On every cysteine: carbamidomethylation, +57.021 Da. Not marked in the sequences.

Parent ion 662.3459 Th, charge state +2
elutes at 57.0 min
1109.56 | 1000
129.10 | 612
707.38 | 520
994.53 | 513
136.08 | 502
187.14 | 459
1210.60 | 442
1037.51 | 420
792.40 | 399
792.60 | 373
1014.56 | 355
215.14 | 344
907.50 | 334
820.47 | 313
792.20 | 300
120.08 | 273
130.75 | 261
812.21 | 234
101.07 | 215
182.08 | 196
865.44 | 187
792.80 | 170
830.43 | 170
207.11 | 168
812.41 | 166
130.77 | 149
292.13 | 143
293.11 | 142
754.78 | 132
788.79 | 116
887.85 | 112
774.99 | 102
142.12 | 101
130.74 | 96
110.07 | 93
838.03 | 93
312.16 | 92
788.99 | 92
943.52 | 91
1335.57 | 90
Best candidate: ITDSSLGRIAQY [confident]
Modified residues: none; Chemical formula: C57H94N16O20; Precursor error: -4.4 ppm; Intensity explained: 55%; Bonds covered: 10 of 11; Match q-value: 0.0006; From protein: F-box/LRR-repeat protein 14 (FBXL14, Q8N1E6); Stretches of unproven order: G7-R8
Ion assignments:
mz,ion
101.07,imm. Q
136.08,imm. Y
182.08,y1
187.14,a2
215.14,b2
292.13,y2-H2O
293.11,y2-NH3
312.16,b3-H2O
707.38,y6
820.47,y7
830.43,b8
907.50,y8
943.52,b9
994.53,y9
1014.56,b10
1109.56,y10
1210.60,y11

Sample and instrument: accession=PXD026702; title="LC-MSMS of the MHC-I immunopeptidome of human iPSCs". The analysed material came from Homo sapiens. These are peptides measured without any protease digest. The mass spectrometer used for acquisition was Q Exactive HF.